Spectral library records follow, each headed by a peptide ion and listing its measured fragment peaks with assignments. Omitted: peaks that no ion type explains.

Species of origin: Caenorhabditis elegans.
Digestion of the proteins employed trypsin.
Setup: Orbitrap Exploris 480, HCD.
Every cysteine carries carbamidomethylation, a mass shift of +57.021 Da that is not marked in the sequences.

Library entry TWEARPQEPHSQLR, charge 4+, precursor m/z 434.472
[159.09:22] = immonium W
[175.12:10] = y1
[235.12:15] = internal-PH
[260.14:54] = a2
[288.13:12] = b2
[320.68:27] = y5++
[357.19:5] = internal-EAR
[360.20:15] = y6-H2O++
[369.20:56] = y6++
[416.26:9] = y3
[424.72:5] = y7-H2O++
[440.23:21] = y11+++
[440.57:21] = y11+++ iso1
[453.26:5] = internal-ARPQ
[483.25:100] = y12+++
[503.29:54] = y4
[545.27:26] = y13+++
[548.27:6] = b9++
[640.35:17] = y5
[659.85:18] = y11++
[724.37:17] = y12++
[737.40:15] = y6
Certainty: 0.99

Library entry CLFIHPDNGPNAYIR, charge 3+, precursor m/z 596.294
[120.08:22] = immonium F
[133.04:23] = a1
[136.07:14] = immonium Y
[175.12:23] = y1
[246.13:62] = a2
[274.12:13] = b2
[288.20:100] = y2
[398.22:21] = internal-FIH
[558.78:12] = y10++
[590.30:8] = parent-H2O+++
[618.29:13] = y11-H2O++
[618.80:14] = y11-NH3++
[627.30:19] = y11++
[636.34:8] = y5
[757.37:11] = y13++
[757.88:14] = y13++ iso1
[773.38:20] = y7-NH3
[813.92:7] = y14++
[904.45:12] = y8
[1116.54:38] = y10
Certainty: 0.99